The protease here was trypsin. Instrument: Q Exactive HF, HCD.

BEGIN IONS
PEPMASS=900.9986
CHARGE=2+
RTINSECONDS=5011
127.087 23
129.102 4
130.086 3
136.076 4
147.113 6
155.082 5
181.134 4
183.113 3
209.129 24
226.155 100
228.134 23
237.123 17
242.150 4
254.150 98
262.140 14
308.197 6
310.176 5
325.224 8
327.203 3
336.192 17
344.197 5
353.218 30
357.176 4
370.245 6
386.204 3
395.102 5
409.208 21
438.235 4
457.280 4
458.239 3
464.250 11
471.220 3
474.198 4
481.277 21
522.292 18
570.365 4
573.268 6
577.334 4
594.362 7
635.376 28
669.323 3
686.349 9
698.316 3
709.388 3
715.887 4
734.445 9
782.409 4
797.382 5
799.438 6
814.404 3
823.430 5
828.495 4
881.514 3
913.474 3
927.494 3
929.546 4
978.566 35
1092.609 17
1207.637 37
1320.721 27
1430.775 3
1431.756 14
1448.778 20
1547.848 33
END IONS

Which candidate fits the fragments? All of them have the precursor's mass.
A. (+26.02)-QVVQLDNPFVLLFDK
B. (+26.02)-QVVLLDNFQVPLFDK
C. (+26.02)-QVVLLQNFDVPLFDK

Chosen: A ((+26.02)-QVVQLDNPFVLLFDK). The b and y ions that match come to 20 for A, 9 for B and 9 for C.

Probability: 85%
Ion assignments:
127.087,a1+
129.102,y1-H2O+
130.086,y1-NH3+
147.113,y1+
155.082,b1+
226.155,a2+
228.134,int. VQ
237.123,b2-NH3+
242.150,int. QL
254.150,b2+
262.140,y2+
325.224,a3+
327.203,int. VVQ
336.192,b3-NH3+
344.197,int. PFV
353.218,b3+
357.176,int. QLD
409.208,y3+
457.280,int. PFVL
458.239,int. NPFV
464.250,b4-NH3+
471.220,int. QLDN
474.198,int. DNPF
481.277,b4+
522.292,y4+
570.365,int. PFVLL
577.334,b5-NH3+
594.362,b5+
635.376,y5+
709.388,b6+
715.887,y12-H2O++
734.445,y6+
823.430,b7+
881.514,y7+
978.566,y8+
1092.609,y9+
1207.637,y10+
1320.721,y11+
1430.775,y12-H2O+
1431.756,y12-NH3+
1448.778,y12+
1547.848,y13+